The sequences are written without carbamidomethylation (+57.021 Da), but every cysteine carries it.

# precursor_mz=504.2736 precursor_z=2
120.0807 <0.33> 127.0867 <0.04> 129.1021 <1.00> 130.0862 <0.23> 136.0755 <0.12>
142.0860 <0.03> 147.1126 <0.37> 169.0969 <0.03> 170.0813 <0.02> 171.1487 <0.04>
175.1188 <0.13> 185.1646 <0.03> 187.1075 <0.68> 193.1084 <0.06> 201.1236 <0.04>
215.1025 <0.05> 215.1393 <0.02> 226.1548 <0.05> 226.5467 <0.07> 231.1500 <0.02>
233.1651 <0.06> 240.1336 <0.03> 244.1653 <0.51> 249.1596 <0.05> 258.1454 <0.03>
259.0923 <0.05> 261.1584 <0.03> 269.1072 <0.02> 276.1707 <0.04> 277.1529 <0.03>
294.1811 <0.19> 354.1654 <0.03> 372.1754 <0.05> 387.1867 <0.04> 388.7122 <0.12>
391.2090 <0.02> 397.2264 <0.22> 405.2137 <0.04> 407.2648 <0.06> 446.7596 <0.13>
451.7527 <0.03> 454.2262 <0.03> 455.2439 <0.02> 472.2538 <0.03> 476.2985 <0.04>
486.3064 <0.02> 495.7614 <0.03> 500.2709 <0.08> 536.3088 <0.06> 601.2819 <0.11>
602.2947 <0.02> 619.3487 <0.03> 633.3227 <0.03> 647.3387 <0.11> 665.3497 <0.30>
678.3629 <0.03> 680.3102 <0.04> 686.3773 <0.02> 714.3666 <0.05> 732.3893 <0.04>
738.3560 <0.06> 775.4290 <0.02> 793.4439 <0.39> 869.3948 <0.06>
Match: DVKEEIFK
P(correct): 0.99
Mods: none | Monoisotopic mass: 1006.5335 Da | Mass error: -0.9 ppm | Order taken from the database: none
Labelled peaks: y1+ (147.1126) | y2+ (294.1811) | y3+ (407.2648) | y4+ (536.3088) | y5+ (665.3497) | y6+ (793.4439) | y6++ (397.2264) | y7++ (446.7596) | b2+ (215.1025) | b5+ (601.2819) | b6+ (714.3666) | y1-H2O+ (129.1021) | y1-NH3+ (130.0862) | y2-H2O+ (276.1707) | y2-NH3+ (277.1529) | y5-H2O+ (647.3387) | y6-H2O+ (775.4290) | y6-NH3++ (388.7122) | b4-H2O+ (454.2262) | a2+ (187.1075) | prec-NH3++ (495.7614) | internal-IF-CO (233.1651) | internal-KE-H2O (240.1336) | internal-KE (258.1454) | internal-EE (259.0923) | internal-IF (261.1584) | internal-EEI-H2O (354.1654) | internal-EEI (372.1754) | internal-KEE (387.1867) | internal-KEEI (500.2709) | imm F (120.0807)

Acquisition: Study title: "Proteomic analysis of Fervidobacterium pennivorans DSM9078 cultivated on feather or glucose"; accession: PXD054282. Taxon: Fervidobacterium pennivorans DSM 9078. Conditions of this sample: strain: DSM 9078; genome: CP003260. Proteins were subjected to digestion with trypsin. Analysis was carried out on Orbitrap Exploris 480.